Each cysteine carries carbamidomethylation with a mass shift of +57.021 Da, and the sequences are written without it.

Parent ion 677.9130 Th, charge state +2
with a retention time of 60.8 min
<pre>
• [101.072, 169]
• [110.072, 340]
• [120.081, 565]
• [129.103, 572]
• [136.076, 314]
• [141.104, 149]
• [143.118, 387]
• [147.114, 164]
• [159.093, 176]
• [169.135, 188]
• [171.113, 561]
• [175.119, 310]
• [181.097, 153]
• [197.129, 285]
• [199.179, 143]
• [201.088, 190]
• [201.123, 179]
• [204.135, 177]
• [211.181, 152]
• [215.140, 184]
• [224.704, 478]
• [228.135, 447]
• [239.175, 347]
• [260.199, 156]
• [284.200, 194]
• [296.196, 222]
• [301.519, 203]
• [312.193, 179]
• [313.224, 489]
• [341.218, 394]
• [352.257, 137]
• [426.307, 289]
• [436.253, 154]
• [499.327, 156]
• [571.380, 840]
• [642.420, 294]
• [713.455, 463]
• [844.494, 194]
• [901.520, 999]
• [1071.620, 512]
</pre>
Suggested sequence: LGIGLGMAAPTILK
Conf.: likely
Also possible: IGIGLGMAAPTILK [long shot]
These differ only by I and L, which have the same mass.
Measured neutral mass: 1353.811 Da
Peak annotations for the first candidate:
m/z 129.103: y1-H2O
m/z 143.118: a2
m/z 147.114: y1
m/z 171.113: b2
m/z 197.129: internal TI-H2O
m/z 215.140: internal TI
m/z 228.135: internal GIG
m/z 260.199: y2
m/z 284.200: b3
m/z 312.193: internal PTI
m/z 313.224: a4
m/z 341.218: b4
m/z 571.380: y5
m/z 642.420: y6
m/z 713.455: y7
m/z 844.494: y8
m/z 901.520: y9
m/z 1071.620: y11

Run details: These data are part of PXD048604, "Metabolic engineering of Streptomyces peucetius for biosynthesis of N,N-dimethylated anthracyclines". Sampled organism(s): Streptomyces peucetius subsp. caesius. enzyme=trypsin. Instrument: Q Exactive HF; fragmentation: HCD.